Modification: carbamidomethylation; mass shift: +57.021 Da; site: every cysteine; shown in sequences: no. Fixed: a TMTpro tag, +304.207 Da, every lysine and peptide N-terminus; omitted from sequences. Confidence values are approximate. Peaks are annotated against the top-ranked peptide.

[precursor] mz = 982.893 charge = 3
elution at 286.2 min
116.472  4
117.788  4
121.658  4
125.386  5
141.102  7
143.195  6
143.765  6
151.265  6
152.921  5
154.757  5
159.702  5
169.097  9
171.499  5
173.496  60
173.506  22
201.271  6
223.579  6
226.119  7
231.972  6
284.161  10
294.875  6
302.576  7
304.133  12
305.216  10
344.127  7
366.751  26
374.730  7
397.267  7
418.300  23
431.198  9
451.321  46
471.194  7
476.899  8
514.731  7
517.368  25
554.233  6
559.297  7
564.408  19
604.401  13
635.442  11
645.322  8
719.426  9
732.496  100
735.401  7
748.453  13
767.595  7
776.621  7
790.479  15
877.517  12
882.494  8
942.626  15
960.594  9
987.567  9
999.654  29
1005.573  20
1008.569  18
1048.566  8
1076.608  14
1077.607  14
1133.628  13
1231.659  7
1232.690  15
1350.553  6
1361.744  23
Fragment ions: 451.321 is y1, 564.408 is y2, 635.442 is y3, 732.496 is y4, 366.751 is y4 2+, 942.626 is y6, 999.654 is y7, 418.300 is b1, 517.368 is b2, 604.401 is b3, 790.479 is b4, 877.517 is b5, 1005.573 is b6, 1076.608 is b7, 1133.628 is b8, 1232.690 is b9, 1361.744 is b10, 987.567 is b6-H2O, 141.102 is int. PA-CO, 169.097 is int. PA, 284.161 is int. PSV, 304.133 is int. VM[Oxidation]G, 431.198 is int. PSVM[Oxidation], 305.216 is whole tag, 1077.607 is b7 13C
Best candidate: IVSWSQAGVEPSVM[Oxidation]GVGPIPAIK
ID confidence: firm, 99%
Formula: C122[13C]14H222N28[15N]4O37S
Theoretical neutral mass: 2945.6545 Da
Bond coverage: 16 of 22
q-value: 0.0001
Order not fixed by the main ion series: P11-V16, P18-I19
Probably mixed in: GPFELEAFYSDPQGVPYPEAK/3 at m/z 983.84, with 735.401 is b4, 748.453 is y4, 1008.569 is y6, 1048.566 is b7

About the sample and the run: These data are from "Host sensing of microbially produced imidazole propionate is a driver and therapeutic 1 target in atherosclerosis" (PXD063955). Origin (species): Mus musculus. Cells lysed in 2% SDS/TCEP buffer with protease and phosphatase inhibitors, boiled, clarified; protein digested and analysed by LC-MS/MS on an Orbitrap Fusion, likely isobaric-labelled multiplexes with peptide fractions. Enzyme: trypsin. Instrument: Orbitrap Fusion (fragmentation by HCD).